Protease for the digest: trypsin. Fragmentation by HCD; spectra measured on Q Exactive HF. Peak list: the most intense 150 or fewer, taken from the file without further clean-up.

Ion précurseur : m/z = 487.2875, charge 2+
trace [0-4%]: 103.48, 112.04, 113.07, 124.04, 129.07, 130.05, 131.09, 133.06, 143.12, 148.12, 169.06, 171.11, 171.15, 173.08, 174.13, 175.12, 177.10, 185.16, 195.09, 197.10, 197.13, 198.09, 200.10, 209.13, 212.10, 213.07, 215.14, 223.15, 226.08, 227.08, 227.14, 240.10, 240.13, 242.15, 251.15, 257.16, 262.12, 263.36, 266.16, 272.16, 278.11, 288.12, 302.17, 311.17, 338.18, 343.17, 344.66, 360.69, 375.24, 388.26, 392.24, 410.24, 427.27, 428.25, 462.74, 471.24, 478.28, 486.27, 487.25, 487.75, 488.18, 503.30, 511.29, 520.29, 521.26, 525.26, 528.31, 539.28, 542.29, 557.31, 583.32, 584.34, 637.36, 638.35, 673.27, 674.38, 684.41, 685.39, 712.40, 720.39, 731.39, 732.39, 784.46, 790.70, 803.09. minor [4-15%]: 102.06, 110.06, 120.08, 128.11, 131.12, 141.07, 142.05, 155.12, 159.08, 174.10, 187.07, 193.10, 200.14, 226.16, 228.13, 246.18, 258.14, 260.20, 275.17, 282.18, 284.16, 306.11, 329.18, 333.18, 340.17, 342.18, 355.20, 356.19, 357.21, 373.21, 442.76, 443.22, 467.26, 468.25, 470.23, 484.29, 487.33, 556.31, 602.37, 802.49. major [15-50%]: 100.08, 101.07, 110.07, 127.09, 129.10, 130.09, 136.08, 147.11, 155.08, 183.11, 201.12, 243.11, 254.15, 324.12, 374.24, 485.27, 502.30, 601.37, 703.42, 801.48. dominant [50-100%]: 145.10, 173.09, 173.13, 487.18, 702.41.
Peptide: ATVTVQNLK, 99%
Mods: none
Formula: C42H76N12O14
Calculated mass: 972.5604 Da
Explained intensity: 61%
Backbone bonds with an ion: 7 of 8
Precursor neutral mass: 972.560 Da
Peptide ends: one end was not made by the enzyme
Order not fixed by the main ion series: A1-T2
What each peak is: 101.07 (imm(Q)), 129.10 (y1-H2O), 130.09 (y1-NH3), 131.09 (y1-NH3+i), 145.10 (a2), 147.11 (y1), 148.12 (y1+i), 155.08 (b2-H2O), 173.09 (b2), 173.13 (internal TV-CO), 174.10 (b2+i), 174.13 (internal TV-CO+i), 183.11 (internal TV-H2O), 200.14 (internal VQ-CO), 201.12 (internal TV), 228.13 (internal VQ), 243.11 (internal QN), 254.15 (b3-H2O), 260.20 (y2), 272.16 (b3), 284.16 (internal TVT-H2O), 302.17 (internal TVT), 311.17 (internal TVQ-H2O), 329.18 (internal TVQ), 342.18 (internal VQN), 355.20 (b4-H2O), 356.19 (internal QNL), 357.21 (y3-NH3), 373.21 (b4), 374.24 (y3), 375.24 (y3+i), 392.24 (y7-H2O^2), 428.25 (internal VTVQ), 442.76 (y8-H2O^2), 443.22 (internal TVQN), 478.28 (p-H2O^2), 484.29 (y4-H2O), 485.27 (y4-NH3), 486.27 (y4-NH3+i), 502.30 (y4), 503.30 (y4+i), 584.34 (y5-NH3), 601.37 (y5), 602.37 (y5+i), 684.41 (y6-H2O), 685.39 (y6-NH3), 702.41 (y6), 703.42 (y6+i), 801.48 (y7), 802.49 (y7+i)